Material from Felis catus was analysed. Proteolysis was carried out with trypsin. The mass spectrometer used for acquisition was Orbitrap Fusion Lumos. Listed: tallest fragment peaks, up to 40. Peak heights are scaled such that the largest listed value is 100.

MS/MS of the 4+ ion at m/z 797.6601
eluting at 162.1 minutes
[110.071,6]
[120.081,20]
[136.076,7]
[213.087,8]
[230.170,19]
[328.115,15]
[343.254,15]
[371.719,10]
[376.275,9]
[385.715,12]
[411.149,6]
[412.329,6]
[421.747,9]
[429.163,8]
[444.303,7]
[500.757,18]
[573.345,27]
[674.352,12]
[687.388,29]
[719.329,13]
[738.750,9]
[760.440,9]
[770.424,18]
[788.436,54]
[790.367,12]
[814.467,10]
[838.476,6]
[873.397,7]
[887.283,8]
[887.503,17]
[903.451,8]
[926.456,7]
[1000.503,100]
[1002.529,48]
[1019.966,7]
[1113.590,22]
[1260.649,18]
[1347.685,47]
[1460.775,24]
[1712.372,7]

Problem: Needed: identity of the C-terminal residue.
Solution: It is arginine (R).

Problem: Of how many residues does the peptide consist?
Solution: Number of residues: 26.

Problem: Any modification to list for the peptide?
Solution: Yes, the following: a TMT 6/10/11-plex tag on the N-terminus.

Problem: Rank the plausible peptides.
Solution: [TMT6plex]-ITENTVDPSPDDTLISFLPLAHMFER [very strong, 99%]

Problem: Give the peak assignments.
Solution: 1000.50 y8, 788.44 b5, 1002.53 b7, 1347.69 y11, 687.39 b4, 573.35 b3, 1460.78 y12, 1113.59 y9, 120.08 imm F, 230.17 cleaved tag, 1260.65 y10, 500.76 y8 2+, 770.42 b5-H2O, 887.50 b6, 328.12 internal PDD, 343.25 b1, 719.33 y5, 674.35 y11 2+, 790.37 y6, 760.44 a5, 903.45 y7, 429.16 internal PDDT, 213.09 internal DP, 444.30 b2, 110.07 imm H

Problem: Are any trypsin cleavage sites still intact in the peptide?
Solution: Zero.

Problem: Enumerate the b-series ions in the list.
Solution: b1, b2, b3, b4, b5, b6 and b7.